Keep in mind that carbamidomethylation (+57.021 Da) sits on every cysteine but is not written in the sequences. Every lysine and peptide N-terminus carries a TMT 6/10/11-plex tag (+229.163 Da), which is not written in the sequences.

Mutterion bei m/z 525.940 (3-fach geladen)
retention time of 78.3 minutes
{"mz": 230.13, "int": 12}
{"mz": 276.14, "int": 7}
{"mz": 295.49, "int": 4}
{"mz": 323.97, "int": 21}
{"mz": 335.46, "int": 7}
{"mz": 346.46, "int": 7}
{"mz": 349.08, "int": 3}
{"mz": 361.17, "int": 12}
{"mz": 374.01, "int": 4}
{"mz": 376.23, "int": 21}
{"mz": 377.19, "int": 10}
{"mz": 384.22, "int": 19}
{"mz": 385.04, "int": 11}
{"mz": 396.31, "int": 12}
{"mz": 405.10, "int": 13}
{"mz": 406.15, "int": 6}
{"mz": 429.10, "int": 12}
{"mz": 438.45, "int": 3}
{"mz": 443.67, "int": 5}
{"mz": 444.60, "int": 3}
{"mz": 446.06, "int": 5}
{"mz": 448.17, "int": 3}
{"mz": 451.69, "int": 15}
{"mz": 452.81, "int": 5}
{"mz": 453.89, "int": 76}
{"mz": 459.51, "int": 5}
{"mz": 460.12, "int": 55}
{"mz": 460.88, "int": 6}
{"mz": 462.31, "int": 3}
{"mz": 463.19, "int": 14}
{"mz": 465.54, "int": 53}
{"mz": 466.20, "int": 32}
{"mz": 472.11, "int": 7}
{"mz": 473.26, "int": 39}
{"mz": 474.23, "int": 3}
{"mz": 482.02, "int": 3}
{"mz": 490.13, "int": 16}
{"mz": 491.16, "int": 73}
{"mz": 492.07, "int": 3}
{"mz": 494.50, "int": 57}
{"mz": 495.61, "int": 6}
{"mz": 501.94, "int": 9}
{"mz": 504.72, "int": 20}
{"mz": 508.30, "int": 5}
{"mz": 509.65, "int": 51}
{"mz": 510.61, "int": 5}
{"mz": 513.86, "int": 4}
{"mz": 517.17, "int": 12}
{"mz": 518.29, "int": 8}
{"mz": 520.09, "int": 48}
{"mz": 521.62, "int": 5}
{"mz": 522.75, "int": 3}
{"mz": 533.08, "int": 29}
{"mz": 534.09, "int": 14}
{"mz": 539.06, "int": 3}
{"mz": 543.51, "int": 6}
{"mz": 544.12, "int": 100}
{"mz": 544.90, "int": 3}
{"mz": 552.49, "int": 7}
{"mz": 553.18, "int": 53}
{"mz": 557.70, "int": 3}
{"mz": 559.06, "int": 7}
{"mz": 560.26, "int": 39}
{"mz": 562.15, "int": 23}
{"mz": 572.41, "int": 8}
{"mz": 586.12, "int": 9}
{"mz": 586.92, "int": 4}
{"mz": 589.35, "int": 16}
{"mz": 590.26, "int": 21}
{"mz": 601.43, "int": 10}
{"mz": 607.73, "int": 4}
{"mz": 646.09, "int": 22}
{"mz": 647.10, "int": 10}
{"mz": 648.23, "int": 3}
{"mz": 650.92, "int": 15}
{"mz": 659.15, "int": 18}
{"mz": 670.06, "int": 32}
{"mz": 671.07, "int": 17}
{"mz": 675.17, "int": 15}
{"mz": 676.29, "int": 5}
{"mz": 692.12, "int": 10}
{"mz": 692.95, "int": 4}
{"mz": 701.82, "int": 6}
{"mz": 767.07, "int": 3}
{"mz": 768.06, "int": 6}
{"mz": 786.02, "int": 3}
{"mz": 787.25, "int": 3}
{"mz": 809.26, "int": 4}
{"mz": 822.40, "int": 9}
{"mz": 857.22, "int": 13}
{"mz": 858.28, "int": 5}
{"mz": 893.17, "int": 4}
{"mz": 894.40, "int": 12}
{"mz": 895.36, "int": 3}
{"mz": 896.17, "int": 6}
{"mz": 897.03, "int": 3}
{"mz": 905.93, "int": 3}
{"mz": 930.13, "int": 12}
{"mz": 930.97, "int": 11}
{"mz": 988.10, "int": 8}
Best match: MPPDPYLQETR 99%
Backbone bonds with an ion: 8 of 10; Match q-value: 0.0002; Protein: Proline-rich transmembrane protein 1 (Prrt1, O35449); Protein positions: 107-117; Taxon: Mus musculus
Identified fragments:
mz,ion
323.97,y5^2+
361.17,b1
384.22,b5^2+
405.10,y3 or y6^2+
453.89,y7^2+
465.54,b6^2+
520.09,prec-H2O^3+
533.08,y4
534.09,y4 M+1
560.26,y9^2+
586.12,b8^2+
646.09,y5
647.10,y5 M+1
650.92,b9^2+
670.06,b4
671.07,b4 M+1
692.12,b10-H2O^2+
767.07,b5
809.26,y6
930.13,b6

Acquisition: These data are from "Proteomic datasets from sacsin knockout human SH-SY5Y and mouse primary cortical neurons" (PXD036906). The sample was taken from Mus musculus. The protease used was trypsin. Which fragmentation method? CID. Fragments were measured at unit resolution, so match them within 0.5 m/z.